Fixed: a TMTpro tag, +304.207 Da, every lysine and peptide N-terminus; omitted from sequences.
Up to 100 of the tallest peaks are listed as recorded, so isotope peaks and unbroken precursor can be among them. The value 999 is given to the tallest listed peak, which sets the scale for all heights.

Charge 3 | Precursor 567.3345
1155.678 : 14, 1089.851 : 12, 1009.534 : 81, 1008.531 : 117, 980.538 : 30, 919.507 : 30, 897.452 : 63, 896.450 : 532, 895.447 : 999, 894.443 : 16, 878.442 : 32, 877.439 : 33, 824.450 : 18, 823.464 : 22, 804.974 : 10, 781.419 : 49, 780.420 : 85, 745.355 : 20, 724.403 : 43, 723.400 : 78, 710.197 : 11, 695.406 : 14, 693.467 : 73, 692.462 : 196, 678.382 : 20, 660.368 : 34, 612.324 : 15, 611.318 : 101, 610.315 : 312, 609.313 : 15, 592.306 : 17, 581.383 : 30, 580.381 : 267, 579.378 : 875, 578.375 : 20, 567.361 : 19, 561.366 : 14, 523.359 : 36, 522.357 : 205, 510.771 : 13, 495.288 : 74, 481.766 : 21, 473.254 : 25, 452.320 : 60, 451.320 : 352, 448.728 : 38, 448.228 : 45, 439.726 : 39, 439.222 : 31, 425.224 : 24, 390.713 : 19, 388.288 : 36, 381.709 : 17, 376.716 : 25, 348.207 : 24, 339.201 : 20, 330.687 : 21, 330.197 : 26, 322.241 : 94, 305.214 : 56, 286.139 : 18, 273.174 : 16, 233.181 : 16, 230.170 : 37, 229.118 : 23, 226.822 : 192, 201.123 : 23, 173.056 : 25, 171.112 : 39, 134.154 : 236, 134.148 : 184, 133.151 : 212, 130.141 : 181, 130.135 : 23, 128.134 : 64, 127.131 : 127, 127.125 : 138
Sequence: W[+3.9949]DLGDILGAK 0.90
Molecular formula: C65[13C]14H128N14[15N]4O22
Precursor error: +0.9 ppm
Matched intensity: 86%
Bond coverage: 9 of 9
Order not fixed by the main ion series: none
Explained peaks: y1 (451.320) | y2 (522.357) | y3 (579.378) | y4 (692.462) | b1 (495.288) | b2 (610.315) | b3 (723.400) | b4 (780.420) | b5 (895.447) | b6 (1008.531) | y3-H2O (561.366) | b2-H2O (592.306) | b5-H2O (877.439) | a3 (695.406) | a6 (980.538) | internal LG (171.112) | internal GD (173.056) | internal DL-CO (201.123) | internal DL (229.118) | internal DLG (286.139) | intact tag (305.214) | reporter (127.125) | reporter (127.131) | reporter (128.134) | reporter (130.135) | reporter (130.141) | reporter (133.151) | reporter (134.148) | reporter (134.154) | y1 isotope (452.320) | y2 isotope (523.359) | y3 isotope (580.381) | y3 2nd isotope (581.383) | b2 isotope (611.318) | b2 2nd isotope (612.324) | y4 isotope (693.467) | b3 isotope (724.403) | b4 isotope (781.419) | b5-H2O isotope (878.442) | b5 isotope (896.450) | b5 2nd isotope (897.452) | b6 isotope (1009.534)

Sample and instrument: Cleavage enzyme: trypsin. The instrument in this experiment was Orbitrap Fusion Lumos.